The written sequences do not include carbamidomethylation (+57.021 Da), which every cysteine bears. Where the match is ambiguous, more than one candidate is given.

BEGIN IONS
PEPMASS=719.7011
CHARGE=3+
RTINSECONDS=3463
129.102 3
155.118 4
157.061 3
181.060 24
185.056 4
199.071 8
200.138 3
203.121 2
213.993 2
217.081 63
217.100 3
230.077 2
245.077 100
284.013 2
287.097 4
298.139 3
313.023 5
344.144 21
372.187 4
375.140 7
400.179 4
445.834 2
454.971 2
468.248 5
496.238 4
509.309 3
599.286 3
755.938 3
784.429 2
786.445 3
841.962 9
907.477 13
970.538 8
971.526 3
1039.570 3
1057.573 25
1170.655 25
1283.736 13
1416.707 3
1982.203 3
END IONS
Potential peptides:
* DEVMGDNLLLSSVFQFSKK [almost certain]
PTMs: none; Elemental formula: C96H153N23O31S; Calculated monoisotopic mass: 2156.0824 Da; Error: -0.4 ppm; Intensity explained: 74%; Cleavages seen: 10 of 18
Identified fragments:
509.31  y4
784.43  y6
970.54  y8
1057.57  y9
1170.66  y10
1283.74  y11
755.94  y13^2+
841.96  y15^2+
907.48  y16^2+
245.08  b2
344.14  b3
129.10  y1-H2O
1039.57  y9-H2O
217.08  a2
230.08  int. DN
287.10  int. GDN

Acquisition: The sample was taken from Homo sapiens. enzyme=trypsin. The method of fragmentation was HCD.